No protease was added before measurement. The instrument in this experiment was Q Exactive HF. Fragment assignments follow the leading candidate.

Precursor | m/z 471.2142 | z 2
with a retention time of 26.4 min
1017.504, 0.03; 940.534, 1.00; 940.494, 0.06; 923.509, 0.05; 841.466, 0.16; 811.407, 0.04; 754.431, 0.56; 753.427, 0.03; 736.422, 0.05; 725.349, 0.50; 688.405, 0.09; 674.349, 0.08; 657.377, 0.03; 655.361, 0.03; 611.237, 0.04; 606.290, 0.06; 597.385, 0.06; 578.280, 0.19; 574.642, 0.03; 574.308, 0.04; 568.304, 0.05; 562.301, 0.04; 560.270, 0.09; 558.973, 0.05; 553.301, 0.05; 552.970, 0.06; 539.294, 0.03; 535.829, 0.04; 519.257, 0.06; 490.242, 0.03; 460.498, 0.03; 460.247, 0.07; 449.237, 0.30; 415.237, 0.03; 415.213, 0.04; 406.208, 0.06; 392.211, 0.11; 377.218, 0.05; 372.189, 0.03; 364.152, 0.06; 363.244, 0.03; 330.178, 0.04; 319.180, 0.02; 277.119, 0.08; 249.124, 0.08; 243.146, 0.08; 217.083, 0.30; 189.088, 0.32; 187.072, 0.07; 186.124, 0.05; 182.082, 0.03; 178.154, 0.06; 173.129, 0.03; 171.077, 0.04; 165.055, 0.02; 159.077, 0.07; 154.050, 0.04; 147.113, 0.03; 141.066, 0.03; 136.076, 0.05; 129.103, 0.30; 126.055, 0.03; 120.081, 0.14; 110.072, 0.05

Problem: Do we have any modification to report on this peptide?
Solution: Nope.

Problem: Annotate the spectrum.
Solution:
  120.08 immonium F
  189.09 a2
  217.08 b2
  243.15 int GGK
  330.18 int GGKS
  364.15 b3
  372.19 int EGGK
  392.21 y4
  449.24 y5
  560.27 y6-H2O
  578.28 y6
  725.35 y7

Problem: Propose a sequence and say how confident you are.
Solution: SEFEGGKST (confident)